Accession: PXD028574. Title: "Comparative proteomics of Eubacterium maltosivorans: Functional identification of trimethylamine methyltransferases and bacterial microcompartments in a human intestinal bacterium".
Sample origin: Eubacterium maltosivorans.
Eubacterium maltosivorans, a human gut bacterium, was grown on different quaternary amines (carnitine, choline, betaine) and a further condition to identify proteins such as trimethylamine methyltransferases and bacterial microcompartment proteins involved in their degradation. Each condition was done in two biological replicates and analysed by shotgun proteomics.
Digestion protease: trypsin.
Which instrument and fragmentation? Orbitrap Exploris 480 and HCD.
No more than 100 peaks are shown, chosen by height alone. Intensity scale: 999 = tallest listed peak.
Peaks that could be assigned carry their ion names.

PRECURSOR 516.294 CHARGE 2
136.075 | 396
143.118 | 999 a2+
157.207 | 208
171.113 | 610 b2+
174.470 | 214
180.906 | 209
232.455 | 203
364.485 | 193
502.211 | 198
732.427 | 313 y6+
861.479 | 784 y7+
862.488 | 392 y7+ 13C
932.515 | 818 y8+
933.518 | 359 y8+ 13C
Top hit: VAELDIMLK (confidence 90%)
PTMs: none
Elemental formula: C46H82N10O14S
Explained intensity: 73%
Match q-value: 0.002
Species: Eubacterium maltosivorans
Neutral mass: 1030.573 Da
Order not shown by the fragments: L4-K9